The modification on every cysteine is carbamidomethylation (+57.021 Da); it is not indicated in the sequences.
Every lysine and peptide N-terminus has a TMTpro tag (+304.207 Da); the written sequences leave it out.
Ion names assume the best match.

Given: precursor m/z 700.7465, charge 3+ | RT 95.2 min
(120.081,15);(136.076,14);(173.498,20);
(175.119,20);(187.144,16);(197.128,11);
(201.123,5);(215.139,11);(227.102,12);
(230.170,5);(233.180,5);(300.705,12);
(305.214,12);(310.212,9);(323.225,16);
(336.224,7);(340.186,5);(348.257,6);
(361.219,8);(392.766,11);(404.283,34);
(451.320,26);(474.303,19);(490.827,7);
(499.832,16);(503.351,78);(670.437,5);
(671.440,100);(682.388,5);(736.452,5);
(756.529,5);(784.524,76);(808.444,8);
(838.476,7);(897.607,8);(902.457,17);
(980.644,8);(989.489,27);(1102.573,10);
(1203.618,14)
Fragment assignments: y1 +R = 175.119, y3 +SV = 361.219, y4 +I = 474.303, y8 = 902.457, y9 +S = 989.489, y10 +L = 1102.573, y11 +T = 1203.618, b1 +V = 404.283, b2 +V = 503.351, b4 +PA = 671.440, b5 +L = 784.524, b6 +I = 897.607, y6-H2O = 682.388, b7-H2O = 980.644, a5 = 756.529, internal IT-CO = 187.144, internal VP = 197.128, internal LS = 201.123, internal IT = 215.139, internal PE = 227.102, internal PEI = 340.186, tag ion = 305.214
Best match: VVPALITLSSDPEISVR
Assignment confidence: 99%
Elemental formula: C88[13C]7H163N21[15N]2O29; Precursor mass error: +0.7 ppm; Intensity explained: 72%; Backbone bonds with an ion: 11 of 16; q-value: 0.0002; Protein match: RAB11-binding protein RELCH (Relch, A0A8I5ZRA1); Location: 1014-1030; Species: Rattus norvegicus

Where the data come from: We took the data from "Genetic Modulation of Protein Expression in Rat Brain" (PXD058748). Sample from Rattus norvegicus. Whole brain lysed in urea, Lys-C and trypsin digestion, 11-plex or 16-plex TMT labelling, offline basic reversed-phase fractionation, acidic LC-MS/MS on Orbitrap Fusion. The sample: material: whole brain. Protease: trypsin. Spectra were recorded on Orbitrap Fusion using HCD fragmentation.